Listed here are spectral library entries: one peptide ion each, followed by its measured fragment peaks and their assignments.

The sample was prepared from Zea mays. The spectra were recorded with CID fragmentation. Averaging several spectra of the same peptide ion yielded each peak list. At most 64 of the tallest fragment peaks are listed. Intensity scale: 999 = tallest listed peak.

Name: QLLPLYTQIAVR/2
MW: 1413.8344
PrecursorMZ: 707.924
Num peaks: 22
214.1536 96 a2
223.1511 69
242.1448 106 b2
251.1437 50
337.2166 78 b3-H2O
338.2014 39 b3-NH3
355.2282 250 b3
458.3014 66 y4
530.8029 396 y9++
548.3361 67 b5-NH3
586.3605 142 y5
587.3454 143 y10++
603.3062 41 internal-PLYTQ
687.4052 321 y6
698.9066 244 p-H2O++
700.3916 75
815.4902 70
850.4665 521 y7
963.5516 141 y8
1060.6012 999 y9
1166.6287 266
1173.6890 103 y10
Confidence: 99%